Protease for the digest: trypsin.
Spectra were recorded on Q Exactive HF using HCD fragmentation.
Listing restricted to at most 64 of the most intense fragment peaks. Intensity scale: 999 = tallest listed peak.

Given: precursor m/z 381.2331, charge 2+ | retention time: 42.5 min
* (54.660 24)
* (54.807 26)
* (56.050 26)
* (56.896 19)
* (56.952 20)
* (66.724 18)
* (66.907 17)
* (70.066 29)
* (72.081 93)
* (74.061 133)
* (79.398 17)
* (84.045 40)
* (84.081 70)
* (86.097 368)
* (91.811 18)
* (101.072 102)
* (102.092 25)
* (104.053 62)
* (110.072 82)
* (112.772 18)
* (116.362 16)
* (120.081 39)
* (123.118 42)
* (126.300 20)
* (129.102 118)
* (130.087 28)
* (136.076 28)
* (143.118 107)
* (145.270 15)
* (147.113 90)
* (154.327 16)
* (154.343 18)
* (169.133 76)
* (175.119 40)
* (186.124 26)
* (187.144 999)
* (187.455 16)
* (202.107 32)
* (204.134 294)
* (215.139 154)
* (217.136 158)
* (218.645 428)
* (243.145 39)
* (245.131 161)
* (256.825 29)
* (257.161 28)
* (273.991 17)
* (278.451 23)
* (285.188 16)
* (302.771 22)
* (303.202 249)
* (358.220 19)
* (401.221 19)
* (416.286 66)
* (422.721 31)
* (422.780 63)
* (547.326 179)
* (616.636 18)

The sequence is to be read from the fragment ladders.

Neutral mass 760.452 Da (precursor m/z 381.2331, 2+).

y series, C-terminal residue first, counted from water plus a proton (19.018):
y1 147.113: +128.095 = K
y2 204.134: +57.021 = G
y3 303.202: +99.068 = V
y4 416.286: +113.084 = L/I
y5 547.326: +131.040 = M
Between the last y ion and the whole peptide (MH+): 214.13 = a gap, perhaps L/I + T

Result: [214.13]MLVGK, incomplete where a mass is shown. I and L are not distinguished.

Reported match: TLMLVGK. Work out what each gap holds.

TL weighs 214.132, for the gap of 214.13.
Whole peptide: calculated 760.452 Da, measured 760.452.

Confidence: confident
Assigned peaks:
- a2, 187.144
- imm L/I, 86.097
- y2, 204.134
- y3, 303.202
- y5, 547.326
- int. LM, 245.131
- int. LM-CO, 217.136
- b2, 215.139
- a1, 74.061
- y1-H2O, 129.102
- imm V, 72.081
- y1, 147.113
- imm K-NH3, 84.081
- y4, 416.286
- imm M, 104.053
- y1-NH3, 130.087
- y2-H2O, 186.124
- int. MLVG, 401.221